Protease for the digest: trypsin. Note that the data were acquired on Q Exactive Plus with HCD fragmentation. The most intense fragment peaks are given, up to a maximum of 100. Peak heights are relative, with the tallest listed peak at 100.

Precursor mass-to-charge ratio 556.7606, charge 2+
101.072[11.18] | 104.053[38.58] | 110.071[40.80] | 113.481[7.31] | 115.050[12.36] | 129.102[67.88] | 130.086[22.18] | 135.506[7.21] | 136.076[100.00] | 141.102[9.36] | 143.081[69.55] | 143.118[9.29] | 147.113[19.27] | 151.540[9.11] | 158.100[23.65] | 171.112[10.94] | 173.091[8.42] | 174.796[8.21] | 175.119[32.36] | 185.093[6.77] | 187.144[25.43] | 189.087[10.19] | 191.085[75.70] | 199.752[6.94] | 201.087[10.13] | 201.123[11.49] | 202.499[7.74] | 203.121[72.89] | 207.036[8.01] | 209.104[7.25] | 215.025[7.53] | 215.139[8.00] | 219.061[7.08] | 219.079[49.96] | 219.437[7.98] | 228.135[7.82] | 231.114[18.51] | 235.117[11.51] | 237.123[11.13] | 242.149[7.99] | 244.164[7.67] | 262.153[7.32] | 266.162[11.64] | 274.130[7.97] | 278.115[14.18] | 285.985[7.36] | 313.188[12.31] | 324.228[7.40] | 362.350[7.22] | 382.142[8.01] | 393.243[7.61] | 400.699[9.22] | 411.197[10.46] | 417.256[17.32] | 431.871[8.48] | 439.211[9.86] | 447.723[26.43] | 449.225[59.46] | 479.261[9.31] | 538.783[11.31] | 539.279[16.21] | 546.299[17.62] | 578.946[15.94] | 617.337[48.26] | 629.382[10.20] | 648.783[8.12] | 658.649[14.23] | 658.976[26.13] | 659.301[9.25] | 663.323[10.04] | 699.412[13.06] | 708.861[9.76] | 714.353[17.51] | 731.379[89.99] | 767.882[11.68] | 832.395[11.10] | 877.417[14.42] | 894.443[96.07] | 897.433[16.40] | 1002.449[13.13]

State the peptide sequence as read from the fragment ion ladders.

The precursor m/z of 556.7606 at charge 2+ translates to a neutral mass of 1111.507 Da.

y series, read from the C-terminus, beginning at water plus a proton (19.018):
y1 175.119: +156.101 = R
y(n) 417.256: +242.137 = a gap that fits E + L/I, or K + N (order open)
y(n) 546.299: +129.043 = E
y(n) 617.337: +71.038 = A
y(n) 731.379: +114.042 = N
y(n) 894.443: +163.064 = Y
From the last y ion up to MH+: 218.07 = a gap that fits A + M(+15.99), or M + S (order open)

b ions, from the N-terminus, starting at a proton (1.007):
b2 219.079: +218.072 = a gap that fits A + M(+15.99), or M + S (order open)
b3 382.142: +163.063 = Y

These steps get as far as [218.072 Da]YNAE[242.137 Da]R, leaving the gaps open.

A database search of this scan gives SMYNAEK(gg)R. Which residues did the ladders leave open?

218.072 = SM (calculated 218.073)
242.137 = K(gg) (calculated 242.138)
Whole peptide: calculated 1111.508 Da, measured 1111.507.

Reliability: firm, 99%
Fragment matches: 175.119: y(1), 417.256: y(2), 546.299: y(3), 617.337: y(4), 731.379: y(5), 894.443: y(6), 447.723: y(6)^2+, 219.079: b(2), 382.142: b(3), 714.353: y(5)-17, 877.417: y(6)-17, 439.211: y(6)-17^2+, 191.085: a(2), 104.053: immonium M, 136.076: immonium Y